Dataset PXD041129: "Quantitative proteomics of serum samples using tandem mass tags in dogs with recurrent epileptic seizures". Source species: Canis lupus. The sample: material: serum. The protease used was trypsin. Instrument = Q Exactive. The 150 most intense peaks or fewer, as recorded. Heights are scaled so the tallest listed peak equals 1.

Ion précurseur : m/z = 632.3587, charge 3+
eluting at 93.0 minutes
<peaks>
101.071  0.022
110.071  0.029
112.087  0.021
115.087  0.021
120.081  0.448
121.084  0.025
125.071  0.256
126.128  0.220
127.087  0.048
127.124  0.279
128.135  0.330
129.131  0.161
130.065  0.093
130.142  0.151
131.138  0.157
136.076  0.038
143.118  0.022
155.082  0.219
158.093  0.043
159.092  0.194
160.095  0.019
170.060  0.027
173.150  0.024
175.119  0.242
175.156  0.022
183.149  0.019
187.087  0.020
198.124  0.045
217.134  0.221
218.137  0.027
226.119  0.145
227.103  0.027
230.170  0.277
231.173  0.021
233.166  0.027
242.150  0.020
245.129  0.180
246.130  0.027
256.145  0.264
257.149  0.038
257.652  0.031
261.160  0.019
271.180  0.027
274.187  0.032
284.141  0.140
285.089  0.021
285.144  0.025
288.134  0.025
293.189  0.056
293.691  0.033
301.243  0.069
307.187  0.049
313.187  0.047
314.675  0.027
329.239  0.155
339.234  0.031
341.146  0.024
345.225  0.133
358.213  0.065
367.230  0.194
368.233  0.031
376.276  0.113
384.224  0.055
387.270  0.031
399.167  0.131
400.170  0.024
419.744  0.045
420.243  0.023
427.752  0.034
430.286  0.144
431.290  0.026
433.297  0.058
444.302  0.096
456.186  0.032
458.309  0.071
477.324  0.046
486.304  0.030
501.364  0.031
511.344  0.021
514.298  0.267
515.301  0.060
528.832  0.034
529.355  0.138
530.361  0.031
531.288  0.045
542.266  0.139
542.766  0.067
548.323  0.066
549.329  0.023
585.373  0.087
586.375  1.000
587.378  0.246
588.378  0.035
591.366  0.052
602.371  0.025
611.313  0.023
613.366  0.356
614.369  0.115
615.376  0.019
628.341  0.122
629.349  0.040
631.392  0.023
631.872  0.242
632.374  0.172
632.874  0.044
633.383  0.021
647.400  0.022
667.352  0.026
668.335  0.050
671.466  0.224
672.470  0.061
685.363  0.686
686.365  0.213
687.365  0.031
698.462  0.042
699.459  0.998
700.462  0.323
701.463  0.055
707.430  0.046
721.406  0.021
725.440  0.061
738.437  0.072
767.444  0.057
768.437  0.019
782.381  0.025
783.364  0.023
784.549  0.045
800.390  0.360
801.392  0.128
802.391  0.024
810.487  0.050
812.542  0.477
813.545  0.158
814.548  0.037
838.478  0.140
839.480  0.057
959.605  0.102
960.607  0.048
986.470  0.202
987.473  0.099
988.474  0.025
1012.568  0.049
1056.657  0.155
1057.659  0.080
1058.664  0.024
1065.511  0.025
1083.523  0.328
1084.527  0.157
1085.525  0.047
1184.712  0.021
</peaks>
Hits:
* (+229.16)-VTVGLLPWDGPGEGLR: 99%
Elemental formula: C84[13C]4H140N21[15N]O24
Calculated monoisotopic mass: 1894.0515 Da
Error: +1.4 ppm
Explained intensity: 65%
Bond coverage: 13 of 15
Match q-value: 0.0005
Protein: Inter-alpha-trypsin inhibitor heavy chain 4 (ITIH4, A0A8C0M760)
Residues: 899-914
Stretches of unproven order: G12-E13, G14-L15
Peak annotations: imm(R-NH3) at 112.087 | reporter at 126.128 | int GP-CO at 127.087 | reporter at 127.124 | reporter at 128.135 | reporter at 129.131 | reporter at 130.142 | reporter at 131.138 | int GP at 155.082 | y1-NH3+ at 158.093 | imm(W) at 159.092 | imm(W) 13C at 160.095 | y1+ at 175.119 | whole tag at 230.170 | whole tag 13C at 231.173 | int PW-CO at 256.145 | int PW-CO 13C at 257.149 | y2-NH3+ at 271.180 | int PW at 284.141 | int PW 13C at 285.144 | a1+ at 301.243 | y6++ at 314.675 | b1+ at 329.239 | int GPGE at 341.146 | y3+ at 345.225 | int PWD at 399.167 | int PWD 13C at 400.170 | b2+ at 430.286 | b2+ 13C at 431.290 | int PWDG at 456.186 | a3+ at 501.364 | b3-H2O+ at 511.344 | b3+ at 529.355 | b3+ 13C at 530.361 | y5+ at 531.288 | y10++ at 542.266 | y10++ 13C at 542.766 | b4+ at 586.375 | b4+ 13C at 587.378 | b4+ 13C2 at 588.378 | y6-NH3+ at 611.313 | y6+ at 628.341 | y6+ 13C at 629.349 | y7-H2O+ at 667.352 | y7-NH3+ at 668.335 | a5+ at 671.466 | a5+ 13C at 672.470 | y7+ at 685.363 | y7+ 13C at 686.365 | y7+ 13C2 at 687.365 | b5+ at 699.459 | b5+ 13C at 700.462 | b5+ 13C2 at 701.463 | y8-H2O+ at 782.381 | y8-NH3+ at 783.364 | a6+ at 784.549 | y8+ at 800.390 | y8+ 13C at 801.392 | y8+ 13C2 at 802.391 | b6+ at 812.542 | b6+ 13C at 813.545 | b6+ 13C2 at 814.548 | y9+ at 986.470 | y9+ 13C at 987.473 | y9+ 13C2 at 988.474 | y10-H2O+ at 1065.511 | y10+ at 1083.523 | y10+ 13C at 1084.527 | y10+ 13C2 at 1085.525
Likely also present: (+229.16)-HFVPGAPFLLQALVR (3+), giving y2+ at 274.187 | y3+ at 387.270 | y4+ at 458.309 | b2+ at 514.298 | b3+ at 613.366 | b5+ at 767.444 | b6+ at 838.478 | y8+ at 959.605 | y9+ at 1056.657 | y11+ at 1184.712